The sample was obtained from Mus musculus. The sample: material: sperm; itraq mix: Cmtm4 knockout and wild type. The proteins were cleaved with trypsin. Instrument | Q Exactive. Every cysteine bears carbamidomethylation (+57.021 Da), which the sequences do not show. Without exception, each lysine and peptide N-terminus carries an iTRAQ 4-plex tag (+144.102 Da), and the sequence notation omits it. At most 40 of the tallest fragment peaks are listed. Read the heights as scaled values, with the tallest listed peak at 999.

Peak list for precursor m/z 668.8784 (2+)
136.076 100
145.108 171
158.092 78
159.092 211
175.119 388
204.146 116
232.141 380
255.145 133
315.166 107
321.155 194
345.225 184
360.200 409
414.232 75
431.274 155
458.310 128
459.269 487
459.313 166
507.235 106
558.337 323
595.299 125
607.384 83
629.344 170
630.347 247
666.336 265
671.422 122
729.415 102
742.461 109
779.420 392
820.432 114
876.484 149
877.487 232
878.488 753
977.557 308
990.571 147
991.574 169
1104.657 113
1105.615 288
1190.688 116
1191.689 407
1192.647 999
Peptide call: SQVVIAAWYR (99%)
Molecular formula: C60[13C]3H97N16[15N]O15
Precursor error: +0.1 ppm
Explained intensity: 59%
Bonds covered: 7 of 9
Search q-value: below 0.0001
Protein's organism: Mus musculus
Residues whose order the peaks leave open: A7-Y9
Marked peaks:
136.076 100 imm. Y
145.108 171 whole tag
158.092 78 y1-17
159.092 211 imm. W
175.119 388 y1
204.146 116 a1
232.141 380 b1
255.145 133 ?
315.166 107 ?
321.155 194 y2-17
345.225 184 ?
360.200 409 b2
414.232 75 ?
431.274 155 a3
458.310 128 ?
459.269 487 b3
459.313 166 ?
507.235 106 y3-17
558.337 323 b4
595.299 125 y4
607.384 83 ?
629.344 170 ?
630.347 247 ?
666.336 265 y5
671.422 122 b5
729.415 102 ?
742.461 109 b6
779.420 392 y6
820.432 114 ?
876.484 149 ?
877.487 232 ?
878.488 753 y7
977.557 308 y8
990.571 147 ?
991.574 169 ?
1104.657 113 ?
1105.615 288 y9
1190.688 116 ?
1191.689 407 ?
1192.647 999 ?